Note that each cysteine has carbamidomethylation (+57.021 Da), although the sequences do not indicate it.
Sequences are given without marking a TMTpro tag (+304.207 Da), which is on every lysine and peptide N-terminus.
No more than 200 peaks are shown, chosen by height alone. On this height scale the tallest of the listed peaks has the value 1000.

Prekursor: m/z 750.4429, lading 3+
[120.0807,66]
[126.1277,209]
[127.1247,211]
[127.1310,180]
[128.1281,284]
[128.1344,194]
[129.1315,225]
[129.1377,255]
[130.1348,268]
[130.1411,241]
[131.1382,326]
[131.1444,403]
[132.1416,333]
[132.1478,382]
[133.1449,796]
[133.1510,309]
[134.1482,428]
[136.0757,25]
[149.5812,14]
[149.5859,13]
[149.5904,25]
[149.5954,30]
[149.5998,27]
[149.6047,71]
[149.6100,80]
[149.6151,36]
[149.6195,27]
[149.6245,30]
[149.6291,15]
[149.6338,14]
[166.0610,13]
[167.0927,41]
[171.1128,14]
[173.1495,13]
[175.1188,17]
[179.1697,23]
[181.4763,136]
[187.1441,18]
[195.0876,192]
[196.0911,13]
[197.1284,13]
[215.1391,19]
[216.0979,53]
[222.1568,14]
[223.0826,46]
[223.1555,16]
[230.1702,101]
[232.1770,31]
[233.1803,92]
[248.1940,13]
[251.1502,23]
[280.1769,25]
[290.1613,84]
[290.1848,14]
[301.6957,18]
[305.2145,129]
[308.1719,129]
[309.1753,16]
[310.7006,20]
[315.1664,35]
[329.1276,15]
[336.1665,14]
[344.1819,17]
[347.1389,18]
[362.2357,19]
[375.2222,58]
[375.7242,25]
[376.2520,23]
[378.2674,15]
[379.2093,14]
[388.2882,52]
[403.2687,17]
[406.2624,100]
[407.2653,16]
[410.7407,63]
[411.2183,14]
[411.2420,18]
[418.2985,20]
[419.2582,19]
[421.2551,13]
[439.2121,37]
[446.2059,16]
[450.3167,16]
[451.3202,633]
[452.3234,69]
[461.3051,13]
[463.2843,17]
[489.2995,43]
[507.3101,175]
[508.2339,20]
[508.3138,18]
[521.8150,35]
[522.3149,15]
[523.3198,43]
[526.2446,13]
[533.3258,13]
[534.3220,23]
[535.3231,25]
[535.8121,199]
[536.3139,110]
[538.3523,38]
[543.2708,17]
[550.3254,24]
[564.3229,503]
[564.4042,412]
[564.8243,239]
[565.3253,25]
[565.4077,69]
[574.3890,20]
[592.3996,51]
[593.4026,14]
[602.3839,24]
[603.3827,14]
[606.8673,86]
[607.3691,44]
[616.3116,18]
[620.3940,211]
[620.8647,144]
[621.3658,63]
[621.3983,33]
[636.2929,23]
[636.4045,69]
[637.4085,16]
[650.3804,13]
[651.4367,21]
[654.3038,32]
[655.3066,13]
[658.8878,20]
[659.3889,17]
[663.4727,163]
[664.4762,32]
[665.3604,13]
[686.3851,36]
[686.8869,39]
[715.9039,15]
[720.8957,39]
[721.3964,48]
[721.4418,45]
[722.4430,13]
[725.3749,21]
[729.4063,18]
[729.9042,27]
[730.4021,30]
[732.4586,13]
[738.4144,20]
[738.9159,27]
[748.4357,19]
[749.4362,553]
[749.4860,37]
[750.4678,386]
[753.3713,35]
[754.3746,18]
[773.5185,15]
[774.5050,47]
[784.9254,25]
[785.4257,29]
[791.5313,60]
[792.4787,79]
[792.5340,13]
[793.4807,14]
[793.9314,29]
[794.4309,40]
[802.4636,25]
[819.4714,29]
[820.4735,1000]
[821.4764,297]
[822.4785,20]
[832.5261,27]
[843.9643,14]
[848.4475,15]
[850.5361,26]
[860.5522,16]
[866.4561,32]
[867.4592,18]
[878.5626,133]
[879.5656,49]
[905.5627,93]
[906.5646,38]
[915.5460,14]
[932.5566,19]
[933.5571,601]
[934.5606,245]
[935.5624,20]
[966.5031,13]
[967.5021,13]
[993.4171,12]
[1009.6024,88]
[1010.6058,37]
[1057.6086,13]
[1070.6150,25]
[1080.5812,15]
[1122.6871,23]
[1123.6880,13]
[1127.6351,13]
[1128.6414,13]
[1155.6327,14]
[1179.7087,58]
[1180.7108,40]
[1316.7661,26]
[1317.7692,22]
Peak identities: 451.3202 y1, 564.4042 y2, 663.4727 y3, 791.5313 y4, 878.5626 y5, 1009.6024 y6, 1122.6871 y7, 1179.7087 y8, 1316.7661 y9, 658.8878 y9++, 406.2624 b1, 507.3101 b2, 620.3940 b3, 820.4735 b5, 933.5571 b6, 1070.6150 b7, 535.8121 b7++, 1127.6351 b8, 564.3229 b8++, 620.8647 b9++, 686.3851 b10++, 729.9042 b11++, 793.9314 b12++, 773.5185 y4-H2O, 774.5050 y4-NH3, 860.5522 y5-H2O, 650.3804 y9-NH3++, 489.2995 b2-H2O, 602.3839 b3-H2O, 802.4636 b5-H2O, 915.5460 b6-H2O, 720.8957 b11-H2O++, 784.9254 b12-H2O++, 378.2674 a1, 592.3996 a3, 792.4787 a5, 905.5627 a6, 167.0927 int. HG-CO, 171.1128 int. GL, 187.1441 int. TI-CO, 195.0876 int. HG, 197.1284 int. TI-H2O, 215.1391 int. TI, 216.0979 int. SQ, 223.1555 int. IH-CO, 251.1502 int. IH, 308.1719 int. IHG, 315.1664 int. SQV, 329.1276 int. MSQ-H2O, 344.1819 int. TIE, 347.1389 int. MSQ, 379.2093 int. AIHG, 421.2551 int. IHGL, 439.2121 int. HGLM, 446.2059 int. MSQV, 305.2145 tag ion, 126.1277 tag reporter, 127.1247 tag reporter, 127.1310 tag reporter, 128.1281 tag reporter, 128.1344 tag reporter, 129.1315 tag reporter, 129.1377 tag reporter, 130.1348 tag reporter, 130.1411 tag reporter, 131.1382 tag reporter, 131.1444 tag reporter, 132.1416 tag reporter, 132.1478 tag reporter, 133.1449 tag reporter, 133.1510 tag reporter, 134.1482 tag reporter, 196.0911 int. HG M+1, 309.1753 int. IHG M+1, 407.2653 b1 M+1, 452.3234 y1 M+1, 508.3138 b2 M+1, 536.3139 b7++ M+1, 564.8243 b8++ M+1, 565.3253 b8++ M+2, 565.4077 y2 M+1, 593.4026 a3 M+1, 603.3827 b3-H2O M+1, 621.3658 b9++ M+1, 621.3983 b3 M+1, 659.3889 y9++ M+1, 664.4762 y3 M+1, 686.8869 b10++ M+1, 721.3964 b11-H2O++ M+1, 730.4021 b11++ M+1, 785.4257 b12-H2O++ M+1, 792.5340 y4 M+1, 793.4807 a5 M+1, 794.4309 b12++ M+1, 821.4764 b5 M+1, 822.4785 b5 M+2, 879.5656 y5 M+1, 906.5646 a6 M+1, 934.5606 b6 M+1, 935.5624 b6 M+2, 1010.6058 y6 M+1, 1123.6880 y7 M+1, 1128.6414 b8 M+1, 1180.7108 y8 M+1, 1317.7692 y9 M+1
Likeliest peptide: TTIEAIHGLMSQVIK, probability 0.99
Formula: C88[13C]14H175N21[15N]4O28S; Neutral mass: 2248.307 Da; Residues the ladder does not order: E4-A5

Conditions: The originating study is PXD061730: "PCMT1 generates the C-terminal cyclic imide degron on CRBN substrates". Organisms in this study: Homo sapiens and Mus musculus. Digestion of the proteins employed trypsin. Fragmentation by HCD; spectra measured on Orbitrap Eclipse.